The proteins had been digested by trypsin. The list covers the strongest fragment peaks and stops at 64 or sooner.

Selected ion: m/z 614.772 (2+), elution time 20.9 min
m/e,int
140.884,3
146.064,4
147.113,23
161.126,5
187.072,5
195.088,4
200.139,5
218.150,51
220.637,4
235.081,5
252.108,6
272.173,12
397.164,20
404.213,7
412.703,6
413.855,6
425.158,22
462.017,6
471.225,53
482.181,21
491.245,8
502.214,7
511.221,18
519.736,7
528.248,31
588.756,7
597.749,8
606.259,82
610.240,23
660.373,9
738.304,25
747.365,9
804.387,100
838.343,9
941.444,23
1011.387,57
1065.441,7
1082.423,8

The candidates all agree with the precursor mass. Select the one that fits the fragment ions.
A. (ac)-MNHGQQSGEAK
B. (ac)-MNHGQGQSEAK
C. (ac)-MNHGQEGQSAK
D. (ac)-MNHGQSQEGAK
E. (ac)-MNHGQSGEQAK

It's A: (ac)-MNHGQQSGEAK.

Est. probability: 0.99
Identified fragments: y8 804.39, parent-NH3++ 606.26, b9 1011.39, y9++ 471.23, y2 218.15, y10++ 528.25, b6 738.30, y1 147.11, b5 610.24, y9 941.44, b3 425.16, b4 482.18, a3 397.16, y7 747.37, y5 491.25, b10 1082.42, y4 404.21, y10-NH3++ 519.74, internal-NH 252.11, internal-GE 187.07, y2-H2O 200.14, internal-HG 195.09, a1 146.06